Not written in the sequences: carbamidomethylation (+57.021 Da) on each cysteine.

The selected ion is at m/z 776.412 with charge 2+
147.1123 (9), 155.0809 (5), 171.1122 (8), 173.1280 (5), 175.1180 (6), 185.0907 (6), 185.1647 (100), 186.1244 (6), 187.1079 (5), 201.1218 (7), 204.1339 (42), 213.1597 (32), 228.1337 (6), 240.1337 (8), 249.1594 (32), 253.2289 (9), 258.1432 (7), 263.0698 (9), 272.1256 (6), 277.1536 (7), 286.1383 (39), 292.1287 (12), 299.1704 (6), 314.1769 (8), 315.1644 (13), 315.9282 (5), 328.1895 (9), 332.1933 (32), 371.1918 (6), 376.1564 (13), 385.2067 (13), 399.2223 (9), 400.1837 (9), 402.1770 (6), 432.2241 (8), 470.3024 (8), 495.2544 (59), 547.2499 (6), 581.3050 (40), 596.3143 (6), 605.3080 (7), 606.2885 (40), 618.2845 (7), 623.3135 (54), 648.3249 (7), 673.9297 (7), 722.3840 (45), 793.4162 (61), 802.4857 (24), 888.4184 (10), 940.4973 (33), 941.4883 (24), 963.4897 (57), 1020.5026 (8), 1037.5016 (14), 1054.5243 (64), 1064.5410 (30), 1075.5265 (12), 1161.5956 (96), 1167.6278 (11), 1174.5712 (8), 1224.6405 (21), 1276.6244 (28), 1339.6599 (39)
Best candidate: LVDGLNFAVQYQGK
ID confidence: confident
Modified residues: none; Chemical formula: C71H110N18O21; Theoretical neutral mass: 1550.8093 Da; Explained intensity: 60%; Cleavages seen: 12 of 13; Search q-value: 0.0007; From protein: Outer membrane porin C (ompC, Q8XE41); Residues: 160-173; Taxon: Escherichia coli; Precursor neutral mass: 1550.809 Da; Specificity: one end was not made by the enzyme; Stretches of unproven order: L1-V2
Annotation: 147.1123 [y1]; 204.1339 [y2]; 332.1933 [y3]; 495.2544 [y4]; 623.3135 [y5]; 722.3840 [y6]; 793.4162 [y7]; 940.4973 [y8]; 1054.5243 [y9]; 1167.6278 [y10]; 1224.6405 [y11]; 1339.6599 [y12]; 213.1597 [b2]; 328.1895 [b3]; 385.2067 [b4]; 186.1244 [y2-H2O]; 187.1079 [y2-NH3]; 315.1644 [y3-NH3]; 606.2885 [y5-NH3]; 1037.5016 [y9-NH3]; 185.1647 [a2]; 171.1122 [internal GL]; 228.1337 [internal LN]; 272.1256 [internal VDG]; 286.1383 [internal DGL]; 292.1287 [internal QY]; 299.1704 [internal AVQ]; 400.1837 [internal DGLN]; 432.2241 [internal GLNF]

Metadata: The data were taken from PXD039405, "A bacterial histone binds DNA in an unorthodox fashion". Sample details: organism: Bdellovibrio bacteriovorus; material: cells; extract: whole cell extract; method: Q Exactive, HCD, 120 min gradient. The peptides result from digestion with trypsin. Fragmentation mode: HCD.